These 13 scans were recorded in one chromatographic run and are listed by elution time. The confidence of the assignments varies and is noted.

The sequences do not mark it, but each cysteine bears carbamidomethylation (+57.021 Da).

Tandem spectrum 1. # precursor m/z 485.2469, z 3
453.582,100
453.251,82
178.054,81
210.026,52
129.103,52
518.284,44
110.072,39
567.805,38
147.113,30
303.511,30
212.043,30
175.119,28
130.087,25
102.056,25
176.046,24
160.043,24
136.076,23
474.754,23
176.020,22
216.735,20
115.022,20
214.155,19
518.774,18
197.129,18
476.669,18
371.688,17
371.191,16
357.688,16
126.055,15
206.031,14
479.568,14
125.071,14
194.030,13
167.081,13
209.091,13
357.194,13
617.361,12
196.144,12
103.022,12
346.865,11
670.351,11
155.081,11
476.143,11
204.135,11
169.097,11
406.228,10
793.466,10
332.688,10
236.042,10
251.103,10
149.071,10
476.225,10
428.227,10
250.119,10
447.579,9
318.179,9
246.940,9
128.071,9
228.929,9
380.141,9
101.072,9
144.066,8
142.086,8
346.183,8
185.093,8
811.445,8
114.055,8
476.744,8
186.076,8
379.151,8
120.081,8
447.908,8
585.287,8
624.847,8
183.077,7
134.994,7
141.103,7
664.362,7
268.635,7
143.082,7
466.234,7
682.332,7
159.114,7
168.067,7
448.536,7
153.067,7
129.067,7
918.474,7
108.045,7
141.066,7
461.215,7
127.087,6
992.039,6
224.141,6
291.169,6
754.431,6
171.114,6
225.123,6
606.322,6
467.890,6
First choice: (ac)-KNHNTFEIHGSK
Est. probability: 30%
Marked peaks: 129.10 [y1-H2O], 110.07 [imm. H], 147.11 [y1], 130.09 [y1-NH3], 102.06 [imm. E], 479.57 [precursor-NH3(3+)], 670.35 [y6], 428.23 [y4], 120.08 [imm. F], 585.29 [y10(2+)], 268.64 [b4(2+)], 143.08 [b2(2+)], 918.47 [y8], 291.17 [y3], 171.11 [b1]

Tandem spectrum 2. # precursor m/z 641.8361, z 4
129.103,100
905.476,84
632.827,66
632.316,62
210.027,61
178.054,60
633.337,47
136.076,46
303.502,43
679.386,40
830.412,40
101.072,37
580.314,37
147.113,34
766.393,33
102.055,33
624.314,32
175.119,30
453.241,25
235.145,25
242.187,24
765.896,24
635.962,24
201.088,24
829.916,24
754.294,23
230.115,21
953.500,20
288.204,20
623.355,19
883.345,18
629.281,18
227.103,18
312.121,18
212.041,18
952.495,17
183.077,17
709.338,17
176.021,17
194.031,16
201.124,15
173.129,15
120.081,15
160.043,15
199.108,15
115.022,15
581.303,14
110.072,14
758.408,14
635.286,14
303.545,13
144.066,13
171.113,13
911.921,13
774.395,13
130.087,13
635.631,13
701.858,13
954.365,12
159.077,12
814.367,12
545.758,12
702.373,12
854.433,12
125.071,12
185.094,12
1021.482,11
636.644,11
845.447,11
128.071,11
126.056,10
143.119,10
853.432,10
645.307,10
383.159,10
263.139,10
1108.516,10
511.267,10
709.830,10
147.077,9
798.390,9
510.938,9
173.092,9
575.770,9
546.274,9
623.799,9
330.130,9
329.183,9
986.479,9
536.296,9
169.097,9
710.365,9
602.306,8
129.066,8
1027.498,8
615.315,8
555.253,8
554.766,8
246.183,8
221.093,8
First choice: LKVYAGAEHPHQAQQPEVYELR at M+1
Est. probability: 85%
Marked peaks: 905.48 [y7], 136.08 [imm. Y], 679.39 [y5], 830.41 [b15(2+) isotope], 101.07 [imm. Q], 580.31 [y4], 766.39 [b14(2+) isotope], 102.06 [imm. E], 175.12 [y1], 453.24 [y7(2+)], 242.19 [b2], 765.90 [b14(2+)], 829.92 [b15(2+)], 953.50 [b9-NH3 isotope], 288.20 [y2], 952.50 [b9-NH3], 581.30 [y9(2+)], 110.07 [imm. H], 701.86 [b13(2+)], 1021.48 [y18-H2O(2+)], 511.27 [b14(3+) isotope], 510.94 [b14(3+)], 986.48 [y17-NH3(2+)], 602.31 [b11(2+)]

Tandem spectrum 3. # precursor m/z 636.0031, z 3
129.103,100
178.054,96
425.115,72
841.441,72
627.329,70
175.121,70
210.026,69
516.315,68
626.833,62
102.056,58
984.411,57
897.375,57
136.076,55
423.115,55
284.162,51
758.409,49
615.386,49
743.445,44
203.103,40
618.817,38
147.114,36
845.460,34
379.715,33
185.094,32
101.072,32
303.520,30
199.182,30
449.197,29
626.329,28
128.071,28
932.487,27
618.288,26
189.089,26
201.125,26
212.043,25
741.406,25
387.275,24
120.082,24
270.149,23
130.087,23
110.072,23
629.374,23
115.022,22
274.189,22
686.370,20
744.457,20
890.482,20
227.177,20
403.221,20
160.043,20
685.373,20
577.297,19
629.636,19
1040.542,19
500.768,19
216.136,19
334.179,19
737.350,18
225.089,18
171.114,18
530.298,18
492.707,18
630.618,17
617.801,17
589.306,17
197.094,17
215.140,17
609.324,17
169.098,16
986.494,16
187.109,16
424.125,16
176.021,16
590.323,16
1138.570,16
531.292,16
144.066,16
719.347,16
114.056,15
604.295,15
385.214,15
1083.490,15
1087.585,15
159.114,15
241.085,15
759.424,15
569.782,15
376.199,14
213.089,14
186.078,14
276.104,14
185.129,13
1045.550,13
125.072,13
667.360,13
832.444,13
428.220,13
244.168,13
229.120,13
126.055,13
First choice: SKQSVVEEQM(ox)QVEIVR at M+1
Est. probability: 99%
Marked peaks: 175.12 [y1], 516.32 [y4], 102.06 [imm. E], 758.41 [b7], 615.39 [y5], 743.45 [y6], 101.07 [imm. Q], 387.28 [y3], 274.19 [y2], 890.48 [y7], 500.77 [y8-H2O(2+)], 216.14 [b2], 530.30 [b5]

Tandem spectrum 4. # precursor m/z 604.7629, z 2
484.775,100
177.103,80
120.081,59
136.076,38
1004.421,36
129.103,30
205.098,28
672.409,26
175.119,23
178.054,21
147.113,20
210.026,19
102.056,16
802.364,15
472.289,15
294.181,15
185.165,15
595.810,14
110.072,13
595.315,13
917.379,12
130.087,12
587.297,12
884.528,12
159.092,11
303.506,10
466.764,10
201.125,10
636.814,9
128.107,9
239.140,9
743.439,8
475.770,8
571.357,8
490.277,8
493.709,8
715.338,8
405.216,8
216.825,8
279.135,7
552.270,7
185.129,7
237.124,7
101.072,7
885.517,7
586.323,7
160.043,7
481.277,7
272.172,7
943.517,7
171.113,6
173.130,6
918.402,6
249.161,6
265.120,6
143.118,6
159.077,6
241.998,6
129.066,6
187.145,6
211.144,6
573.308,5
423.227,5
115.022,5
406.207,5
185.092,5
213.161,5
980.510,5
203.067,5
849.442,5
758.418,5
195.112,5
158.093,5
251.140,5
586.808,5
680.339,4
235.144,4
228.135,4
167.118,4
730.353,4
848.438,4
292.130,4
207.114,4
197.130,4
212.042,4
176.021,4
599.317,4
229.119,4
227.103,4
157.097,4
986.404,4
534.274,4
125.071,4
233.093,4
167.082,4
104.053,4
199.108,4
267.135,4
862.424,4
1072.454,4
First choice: unidentified

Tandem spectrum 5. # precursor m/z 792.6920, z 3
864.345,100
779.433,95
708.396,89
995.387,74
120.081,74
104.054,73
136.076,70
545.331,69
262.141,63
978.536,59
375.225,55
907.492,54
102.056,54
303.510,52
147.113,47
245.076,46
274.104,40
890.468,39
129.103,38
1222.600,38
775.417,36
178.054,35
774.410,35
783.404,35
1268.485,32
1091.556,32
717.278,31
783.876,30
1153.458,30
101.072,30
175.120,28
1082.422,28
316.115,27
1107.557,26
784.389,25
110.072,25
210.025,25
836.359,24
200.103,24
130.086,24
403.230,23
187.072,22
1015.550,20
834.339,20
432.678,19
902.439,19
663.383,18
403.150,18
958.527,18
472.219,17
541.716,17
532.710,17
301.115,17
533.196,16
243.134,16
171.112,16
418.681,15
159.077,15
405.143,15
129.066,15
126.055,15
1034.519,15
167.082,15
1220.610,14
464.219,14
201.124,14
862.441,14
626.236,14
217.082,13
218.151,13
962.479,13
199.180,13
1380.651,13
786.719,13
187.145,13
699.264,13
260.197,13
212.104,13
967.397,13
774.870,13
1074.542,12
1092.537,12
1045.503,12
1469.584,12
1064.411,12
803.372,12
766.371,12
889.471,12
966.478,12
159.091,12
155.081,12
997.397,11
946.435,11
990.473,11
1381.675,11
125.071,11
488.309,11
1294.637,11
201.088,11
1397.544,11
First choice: DTDRDNFMSADEAQAYGLIDK at M+1
Est. probability: 99%
Marked peaks: 864.35 [b7], 779.43 [y7], 708.40 [y6], 995.39 [b8], 120.08 [imm. F], 104.05 [imm. M], 136.08 [imm. Y], 545.33 [y5], 262.14 [y2], 978.54 [y9], 375.23 [y3], 907.49 [y8], 102.06 [imm. E], 147.11 [y1], 245.08 [int(DE)], 274.10 [int(SAD)], 890.47 [y8-NH3], 129.10 [y1-H2O], 1222.60 [y11], 1268.49 [b11], 717.28 [b6], 1153.46 [b10], 101.07 [imm. Q], 1082.42 [b9], 316.12 [int(ADE)], 1107.56 [y10], 836.36 [a7], 200.10 [int(AQ)], 130.09 [y1-NH3], 187.07 [int(AD)], 834.34 [b15(2+)], 432.68 [b7(2+)], 403.15 [int(SADE)], 541.72 [b9(2+)], 532.71 [b9-H2O(2+)], 533.20 [b9-NH3(2+)], 171.11 [int(GL)], 159.08 [int(SA)], 405.14 [int(MSAD)], 626.24 [b11-NH3(2+)], 217.08 [b2], 1380.65 [y13], 699.26 [b12(2+)], 967.40 [a8], 1064.41 [b9-H2O], 889.47 [y8-H2O], 488.31 [y4], 201.09 [int(EA)], 1397.54 [b12]

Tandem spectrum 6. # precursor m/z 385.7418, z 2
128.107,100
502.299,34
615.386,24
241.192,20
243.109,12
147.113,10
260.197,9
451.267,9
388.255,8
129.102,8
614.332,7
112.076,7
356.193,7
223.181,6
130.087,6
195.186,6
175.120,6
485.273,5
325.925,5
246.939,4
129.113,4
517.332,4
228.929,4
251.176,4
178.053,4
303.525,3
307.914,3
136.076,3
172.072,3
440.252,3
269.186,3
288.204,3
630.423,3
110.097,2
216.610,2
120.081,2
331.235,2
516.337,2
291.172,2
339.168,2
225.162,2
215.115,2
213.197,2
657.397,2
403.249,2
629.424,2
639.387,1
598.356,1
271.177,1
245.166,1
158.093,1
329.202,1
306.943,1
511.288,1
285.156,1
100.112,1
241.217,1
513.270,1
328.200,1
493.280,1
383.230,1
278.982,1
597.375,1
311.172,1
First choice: (ac)-LLNGALK
Est. probability: 85%
Marked peaks: 128.11 [a1], 502.30 [y5], 615.39 [y6], 241.19 [a2], 243.11 [int(NGA)], 147.11 [y1], 260.20 [y2], 388.26 [y4], 129.10 [y1-H2O], 356.19 [int(LNGA)], 130.09 [y1-NH3], 485.27 [y5-NH3], 129.11 [a1 isotope], 251.18 [b2-H2O], 172.07 [int(NG)], 440.25 [b4], 269.19 [b2], 331.24 [y3], 598.36 [y6-NH3], 511.29 [b5], 285.16 [int(LNG)], 493.28 [b5-H2O], 383.23 [b3]

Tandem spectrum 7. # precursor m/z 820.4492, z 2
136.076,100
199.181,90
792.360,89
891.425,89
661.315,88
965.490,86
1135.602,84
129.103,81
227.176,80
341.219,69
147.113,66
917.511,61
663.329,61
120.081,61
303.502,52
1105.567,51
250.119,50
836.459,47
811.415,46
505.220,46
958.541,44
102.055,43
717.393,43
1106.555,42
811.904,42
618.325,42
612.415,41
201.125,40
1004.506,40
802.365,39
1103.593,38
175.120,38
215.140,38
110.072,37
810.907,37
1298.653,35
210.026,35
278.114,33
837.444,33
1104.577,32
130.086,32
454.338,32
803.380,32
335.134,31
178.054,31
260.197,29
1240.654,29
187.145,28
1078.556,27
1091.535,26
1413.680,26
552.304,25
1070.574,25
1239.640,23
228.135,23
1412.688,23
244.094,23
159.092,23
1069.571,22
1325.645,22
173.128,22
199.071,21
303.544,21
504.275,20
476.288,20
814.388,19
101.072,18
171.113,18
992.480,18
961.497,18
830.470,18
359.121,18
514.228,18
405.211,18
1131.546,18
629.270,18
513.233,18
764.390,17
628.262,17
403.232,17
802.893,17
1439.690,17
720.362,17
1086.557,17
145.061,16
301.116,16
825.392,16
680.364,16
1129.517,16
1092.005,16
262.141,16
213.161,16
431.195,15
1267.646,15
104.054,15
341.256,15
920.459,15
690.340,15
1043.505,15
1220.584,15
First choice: LLNYGIEGVQYEIK at M+1
Est. probability: 99%
Marked peaks: 136.08 [imm. Y], 199.18 [a2], 965.49 [y8], 1135.60 [y10], 129.10 [y1-H2O], 227.18 [b2], 341.22 [b3], 147.11 [y1], 663.33 [y5-NH3], 836.46 [y7], 811.42 [precursor-NH3(2+)], 102.06 [imm. E], 1298.65 [y11], 130.09 [y1-NH3], 335.13 [int(NYG)], 260.20 [y2], 1413.68 [y12 isotope], 552.30 [y4], 1070.57 [b10-H2O isotope], 1412.69 [y12], 1069.57 [b10-H2O], 504.28 [b4], 476.29 [a4], 101.07 [imm. Q], 680.36 [y5]

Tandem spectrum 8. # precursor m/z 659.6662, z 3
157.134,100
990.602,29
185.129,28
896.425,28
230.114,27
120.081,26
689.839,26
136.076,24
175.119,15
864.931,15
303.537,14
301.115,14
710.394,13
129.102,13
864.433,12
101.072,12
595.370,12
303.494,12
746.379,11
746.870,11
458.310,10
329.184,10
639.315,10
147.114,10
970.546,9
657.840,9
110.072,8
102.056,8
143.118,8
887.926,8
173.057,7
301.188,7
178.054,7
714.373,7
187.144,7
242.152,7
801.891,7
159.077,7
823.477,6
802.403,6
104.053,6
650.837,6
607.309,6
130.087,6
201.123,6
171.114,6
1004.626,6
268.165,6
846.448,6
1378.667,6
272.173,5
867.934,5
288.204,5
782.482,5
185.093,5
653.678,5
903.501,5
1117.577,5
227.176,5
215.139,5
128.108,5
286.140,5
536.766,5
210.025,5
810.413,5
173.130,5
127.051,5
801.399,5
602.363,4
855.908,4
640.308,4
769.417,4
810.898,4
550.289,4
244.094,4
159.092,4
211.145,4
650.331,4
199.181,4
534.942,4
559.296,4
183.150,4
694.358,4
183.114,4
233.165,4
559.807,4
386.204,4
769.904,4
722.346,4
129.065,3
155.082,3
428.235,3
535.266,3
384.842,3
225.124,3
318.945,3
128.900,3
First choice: AIGDQLTCM(ox)FIDHGLLR at M+1
Est. probability: 99%
Marked peaks: 157.13 [a2], 185.13 [b2], 896.43 [y15(2+)], 120.08 [imm. F], 689.84 [y11(2+)], 175.12 [y1], 864.93 [y15-CH4SO(2+) isotope], 301.12 [int(GDQ)], 710.39 [y6], 864.43 [y15-CH4SO(2+)], 101.07 [imm. Q], 595.37 [y5], 746.38 [y12(2+)], 458.31 [y4], 639.32 [y10(2+)], 970.55 [y8], 657.84 [y11-CH4SO(2+)], 110.07 [imm. H], 143.12 [int(IG-CO)], 887.93 [y15-NH3(2+)], 173.06 [int(GD)], 187.14 [int(LT-CO)], 242.15 [b3], 801.89 [y13-NH3(2+)], 823.48 [y7], 104.05 [imm. M], 607.31 [y10-CH4SO(2+)], 171.11 [int(IG)], 1378.67 [y11], 867.93 [y14(2+)], 288.20 [y2], 1117.58 [y9], 227.18 [int(LL)], 215.14 [int(LT)], 286.14 [int(IGD)], 810.41 [y13(2+)], 801.40 [y13-H2O(2+)], 550.29 [y9-H2O(2+)], 244.09 [int(DQ)], 199.18 [int(LL-CO)], 559.30 [y9(2+)]

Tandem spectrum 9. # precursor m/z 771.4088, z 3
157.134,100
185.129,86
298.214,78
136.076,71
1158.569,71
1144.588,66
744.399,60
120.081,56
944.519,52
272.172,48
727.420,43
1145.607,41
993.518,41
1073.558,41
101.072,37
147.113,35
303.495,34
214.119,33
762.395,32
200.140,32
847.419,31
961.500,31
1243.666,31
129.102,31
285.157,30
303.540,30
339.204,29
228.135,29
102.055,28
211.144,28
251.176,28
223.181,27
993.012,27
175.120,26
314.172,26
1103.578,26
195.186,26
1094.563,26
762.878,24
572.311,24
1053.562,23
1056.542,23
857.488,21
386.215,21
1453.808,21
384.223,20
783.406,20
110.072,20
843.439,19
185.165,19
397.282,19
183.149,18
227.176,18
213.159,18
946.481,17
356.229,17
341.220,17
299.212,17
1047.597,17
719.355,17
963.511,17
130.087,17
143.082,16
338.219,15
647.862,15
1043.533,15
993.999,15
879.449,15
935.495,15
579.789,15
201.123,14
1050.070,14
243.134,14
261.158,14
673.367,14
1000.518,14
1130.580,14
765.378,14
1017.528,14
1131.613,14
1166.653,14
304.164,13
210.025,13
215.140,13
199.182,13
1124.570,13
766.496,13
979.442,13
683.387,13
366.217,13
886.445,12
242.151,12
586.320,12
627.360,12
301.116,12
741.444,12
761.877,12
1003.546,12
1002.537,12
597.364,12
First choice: AAAIDLAGRDVLQAVQM(ox)SVNPR at M+1
Est. probability: 85%
Marked peaks: 272.17 [y2], 993.52 [y18(2+) isotope], 101.07 [imm. Q], 214.12 [b3], 847.42 [y7], 993.01 [y18(2+)], 175.12 [y1], 572.31 [y5], 1053.56 [b11], 386.22 [y3], 843.44 [y15(2+)], 946.48 [y8], 719.36 [y6], 963.51 [b19(2+)], 143.08 [b2], 647.86 [b13(2+)], 935.50 [y17(2+)], 1017.53 [y9], 1166.65 [b12], 683.39 [b14(2+)]

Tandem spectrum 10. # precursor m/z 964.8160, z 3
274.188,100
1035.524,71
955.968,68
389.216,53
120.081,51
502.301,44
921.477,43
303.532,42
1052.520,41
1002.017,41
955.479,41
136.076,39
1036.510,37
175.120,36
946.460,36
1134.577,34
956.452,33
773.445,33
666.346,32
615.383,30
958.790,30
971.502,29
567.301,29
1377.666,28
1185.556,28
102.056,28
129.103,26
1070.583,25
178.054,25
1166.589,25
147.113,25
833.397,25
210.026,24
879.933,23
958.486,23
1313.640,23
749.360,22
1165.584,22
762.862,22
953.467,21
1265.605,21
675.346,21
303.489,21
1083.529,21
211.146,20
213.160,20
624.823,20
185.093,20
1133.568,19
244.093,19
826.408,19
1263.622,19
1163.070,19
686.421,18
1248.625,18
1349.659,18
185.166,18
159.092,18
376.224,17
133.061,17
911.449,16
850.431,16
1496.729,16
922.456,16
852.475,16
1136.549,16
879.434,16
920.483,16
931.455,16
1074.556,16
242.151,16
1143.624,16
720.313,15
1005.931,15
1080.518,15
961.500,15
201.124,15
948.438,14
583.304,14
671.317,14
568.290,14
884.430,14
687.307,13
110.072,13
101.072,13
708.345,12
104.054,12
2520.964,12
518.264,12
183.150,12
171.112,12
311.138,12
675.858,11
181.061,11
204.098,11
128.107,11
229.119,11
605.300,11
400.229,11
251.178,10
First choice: LVEAQHTAAMLTTFNEVDM(ox)SAILDVR at M+1
Est. probability: 98%
Marked peaks: 274.19 [y2], 1035.52 [y9], 389.22 [y3], 120.08 [imm. F], 502.30 [y4], 921.48 [b9], 1052.52 [b10], 175.12 [y1], 1134.58 [y10], 773.45 [y7], 615.38 [y5], 958.79 [precursor-NH3(3+)], 1377.67 [y12], 102.06 [imm. E], 1070.58 [y10-CH4SO], 1166.59 [b11 isotope], 879.93 [b16(2+) isotope], 958.49 [precursor-H2O(3+)], 749.36 [b14-NH3(2+)], 1165.58 [b11], 762.86 [y13(2+)], 675.35 [b13-H2O(2+)], 213.16 [b2], 624.82 [b12-H2O(2+)], 244.09 [int(NE)], 1263.62 [y11], 686.42 [y6], 1248.63 [b12-H2O], 185.17 [a2], 911.45 [y16-H2O(2+)], 850.43 [b8], 1496.73 [b14-H2O], 879.43 [b16(2+)], 920.48 [y8], 201.12 [int(VE-CO)], 583.30 [b11(2+)], 110.07 [imm. H], 101.07 [imm. Q], 104.05 [imm. M], 518.26 [y9(2+)], 229.12 [int(VE)]

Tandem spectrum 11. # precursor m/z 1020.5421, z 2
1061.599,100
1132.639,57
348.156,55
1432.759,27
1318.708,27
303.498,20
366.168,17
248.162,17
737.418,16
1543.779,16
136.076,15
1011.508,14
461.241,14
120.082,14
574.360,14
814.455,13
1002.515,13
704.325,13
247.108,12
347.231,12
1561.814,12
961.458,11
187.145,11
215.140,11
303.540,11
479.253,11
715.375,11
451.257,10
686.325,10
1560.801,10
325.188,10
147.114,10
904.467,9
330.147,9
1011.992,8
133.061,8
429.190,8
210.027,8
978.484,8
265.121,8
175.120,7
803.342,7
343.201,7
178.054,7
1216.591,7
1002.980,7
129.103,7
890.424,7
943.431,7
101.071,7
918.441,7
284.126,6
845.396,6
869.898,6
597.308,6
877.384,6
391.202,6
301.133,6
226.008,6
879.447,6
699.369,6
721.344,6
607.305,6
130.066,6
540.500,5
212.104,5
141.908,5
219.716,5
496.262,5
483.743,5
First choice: YTTIQNWAPNIYNLVTK at M+1
Est. probability: 99%
Marked peaks: 1061.60 [y9], 1132.64 [y10], 348.16 [b3-H2O], 1432.76 [y12], 1318.71 [y11], 366.17 [b3], 248.16 [y2], 737.42 [y6], 1543.78 [y13-NH3], 136.08 [imm. Y], 1011.51 [precursor-NH3(2+)], 461.24 [b4-H2O], 574.36 [y5], 704.33 [b6-NH3], 247.11 [b2-H2O], 347.23 [y3], 1561.81 [y13 isotope], 961.46 [b8-NH3], 187.15 [int(TI-CO)], 215.14 [int(TI)], 479.25 [b4], 715.38 [int(PNIYNL)], 451.26 [a4], 1560.80 [y13], 325.19 [int(PNI)], 147.11 [y1], 429.19 [int(QNW)], 978.48 [b8], 265.12 [b2], 343.20 [int(TIQ)], 129.10 [y1-H2O], 101.07 [imm. Q], 391.20 [int(NIY)], 301.13 [int(NW)], 879.45 [y15-NH3(2+)], 721.34 [b6], 607.31 [b5], 212.10 [int(PN)]

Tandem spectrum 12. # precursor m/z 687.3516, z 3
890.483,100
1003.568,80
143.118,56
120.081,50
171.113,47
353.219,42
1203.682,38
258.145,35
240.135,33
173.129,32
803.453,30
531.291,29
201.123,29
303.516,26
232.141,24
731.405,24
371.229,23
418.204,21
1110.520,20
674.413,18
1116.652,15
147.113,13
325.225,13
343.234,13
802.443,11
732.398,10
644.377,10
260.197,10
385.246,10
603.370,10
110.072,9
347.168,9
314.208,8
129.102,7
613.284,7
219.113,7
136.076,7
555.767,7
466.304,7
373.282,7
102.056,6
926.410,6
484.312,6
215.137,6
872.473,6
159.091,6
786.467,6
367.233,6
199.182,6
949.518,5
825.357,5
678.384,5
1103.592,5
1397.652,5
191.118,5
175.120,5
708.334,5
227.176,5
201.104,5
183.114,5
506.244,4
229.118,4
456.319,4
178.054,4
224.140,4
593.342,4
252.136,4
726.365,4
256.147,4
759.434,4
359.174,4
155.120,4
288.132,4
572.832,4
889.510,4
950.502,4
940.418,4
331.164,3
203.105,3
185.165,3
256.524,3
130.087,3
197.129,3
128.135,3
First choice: VDWSHAETLAFASILADGR at M+1
Est. probability: 99%
Marked peaks: 120.08 [imm. F], 803.45 [y8 isotope], 531.29 [y5], 232.14 [y2], 731.41 [y7], 418.20 [y4], 1110.52 [b10], 802.44 [y8], 644.38 [y6], 385.25 [int(ASIL)], 110.07 [imm. H], 347.17 [y3], 314.21 [int(SIL)], 555.77 [b10(2+)], 102.06 [imm. E], 926.41 [b8], 159.09 [imm. W], 949.52 [y9], 825.36 [b7], 1397.65 [b13-H2O], 175.12 [y1], 708.33 [b13(2+)]

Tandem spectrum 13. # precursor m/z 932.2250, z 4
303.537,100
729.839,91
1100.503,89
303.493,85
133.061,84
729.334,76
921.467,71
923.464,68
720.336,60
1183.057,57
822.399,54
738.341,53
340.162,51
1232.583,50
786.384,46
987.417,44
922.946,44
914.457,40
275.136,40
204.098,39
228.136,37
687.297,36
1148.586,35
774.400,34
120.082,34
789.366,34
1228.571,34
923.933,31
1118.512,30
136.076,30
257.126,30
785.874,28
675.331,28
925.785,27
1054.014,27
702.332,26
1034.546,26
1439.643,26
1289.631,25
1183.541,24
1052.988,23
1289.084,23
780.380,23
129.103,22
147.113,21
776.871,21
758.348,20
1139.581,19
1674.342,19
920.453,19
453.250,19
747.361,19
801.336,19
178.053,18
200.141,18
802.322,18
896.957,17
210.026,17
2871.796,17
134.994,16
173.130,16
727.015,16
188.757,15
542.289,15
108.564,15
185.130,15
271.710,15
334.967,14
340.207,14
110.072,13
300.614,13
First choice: TSKDPDRAMM(ox)VLNYLHTDPYVINLFVNGIEDK at M+1
Est. probability: 60%
Runners-up: TSKDPDRAM(ox)MVLNYLHTDPYVINLFVNGIEDK at M+1 [25%]
Positional isomers that this scan does not fully resolve.
Marked peaks (first sequence): 729.84 [b13-NH3(2+)], 921.47 [y8], 1183.06 [b20(2+)], 738.34 [b13(2+)], 1232.58 [b21(2+)], 1148.59 [y10], 774.40 [y7], 120.08 [imm. F], 136.08 [imm. Y], 675.33 [y6], 702.33 [b18(3+)], 1034.55 [y9], 1052.99 [b18(2+)], 129.10 [y1-H2O], 147.11 [y1], 110.07 [imm. H]

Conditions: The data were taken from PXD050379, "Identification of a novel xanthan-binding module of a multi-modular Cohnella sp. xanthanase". The sample was prepared from Cohnella sp. A xanthan-degrading Cohnella sp. isolate from spoiled food thickener was grown on LB, glucose mineral medium or xanthan mineral medium. Culture supernatant secretomes (three biological replicates per medium) were compared by label-free proteomics to find xanthan-induced enzymes, leading to the xanthanase CspXan9 and its novel CBM66 xanthan-binding module. The sample: strain: 56 VKM B-36720; genome: JAZDQE000000000; material: culture supernatant (secretome); extract: in-gel tryptic digest. Protease used: trypsin. Note that the data were acquired on Q Exactive HF with HCD fragmentation.